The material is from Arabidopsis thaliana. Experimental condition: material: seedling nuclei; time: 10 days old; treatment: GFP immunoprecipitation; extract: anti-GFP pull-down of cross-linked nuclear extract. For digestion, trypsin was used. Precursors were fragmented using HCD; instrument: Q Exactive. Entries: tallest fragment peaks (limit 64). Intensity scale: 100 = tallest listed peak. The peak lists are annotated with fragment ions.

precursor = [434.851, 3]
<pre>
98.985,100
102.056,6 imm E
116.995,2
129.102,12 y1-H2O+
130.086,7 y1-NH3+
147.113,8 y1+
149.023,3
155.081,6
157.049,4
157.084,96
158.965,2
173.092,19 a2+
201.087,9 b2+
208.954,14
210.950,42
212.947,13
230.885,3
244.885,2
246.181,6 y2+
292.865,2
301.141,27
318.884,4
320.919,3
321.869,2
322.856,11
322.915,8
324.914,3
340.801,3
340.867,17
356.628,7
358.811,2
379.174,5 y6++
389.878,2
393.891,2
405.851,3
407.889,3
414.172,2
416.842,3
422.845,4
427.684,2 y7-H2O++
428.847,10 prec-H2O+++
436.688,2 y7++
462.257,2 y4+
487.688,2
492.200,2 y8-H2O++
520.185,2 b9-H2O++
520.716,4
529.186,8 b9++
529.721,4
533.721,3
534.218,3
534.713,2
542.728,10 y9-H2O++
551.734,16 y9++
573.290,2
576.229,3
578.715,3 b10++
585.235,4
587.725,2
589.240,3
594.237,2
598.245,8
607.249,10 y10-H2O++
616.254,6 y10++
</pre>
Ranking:
#1 AETEDKESEVK, carrying a calcium ion in place of two protons (+37.947 Da) at an undetermined site [90%]